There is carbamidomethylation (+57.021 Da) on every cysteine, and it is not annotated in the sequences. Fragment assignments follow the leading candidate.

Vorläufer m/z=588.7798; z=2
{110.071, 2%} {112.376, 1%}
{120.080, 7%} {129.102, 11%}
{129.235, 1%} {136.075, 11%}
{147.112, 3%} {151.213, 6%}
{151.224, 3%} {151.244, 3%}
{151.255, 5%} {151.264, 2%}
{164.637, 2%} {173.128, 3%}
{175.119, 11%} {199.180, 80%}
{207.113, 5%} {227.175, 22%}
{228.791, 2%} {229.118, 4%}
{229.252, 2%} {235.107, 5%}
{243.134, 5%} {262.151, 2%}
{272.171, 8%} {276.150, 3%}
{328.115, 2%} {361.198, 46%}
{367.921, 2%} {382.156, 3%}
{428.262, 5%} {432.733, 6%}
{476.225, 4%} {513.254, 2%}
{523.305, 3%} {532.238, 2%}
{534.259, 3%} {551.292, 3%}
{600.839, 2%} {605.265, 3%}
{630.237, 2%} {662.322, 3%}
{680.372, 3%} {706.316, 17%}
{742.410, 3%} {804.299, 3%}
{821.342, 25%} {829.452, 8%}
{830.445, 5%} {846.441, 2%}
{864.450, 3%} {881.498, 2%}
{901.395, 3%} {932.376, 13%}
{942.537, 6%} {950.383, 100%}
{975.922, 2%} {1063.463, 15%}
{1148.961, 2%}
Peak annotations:
950.383 y_7
199.180 a_2
361.198 y_2
821.342 y_6
227.175 b_2
706.316 y_5
1063.463 y_8
932.376 y_7-H2O
175.119 y_1
243.134 internal IE
476.225 y_3
605.265 y_4
532.238 y_8++
First choice: LIEDTEDWR 99%
Calculated mass: 1175.5459 Da | Error: -0.7 ppm | Intensity explained: 67% | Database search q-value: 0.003 | Species: Homo sapiens | Residues whose order the peaks leave open: none

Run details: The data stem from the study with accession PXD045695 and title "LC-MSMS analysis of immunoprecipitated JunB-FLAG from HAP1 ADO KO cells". The sample comes from Homo sapiens. Recorded for this sample: strain: HAP1; material: cells; genotype: ADO knockout, transfected with JUNB-FLAG plasmid; health: chronic myelogenous leukemia derived cell line; treatment: non-targeting control siRNA; dose: 25 nM siRNA; medium: IMDM; extract: JUNB-FLAG immunoprecipitation (Flag-Trap), Arg-C digest. Precursors were fragmented using HCD; instrument: Orbitrap Eclipse.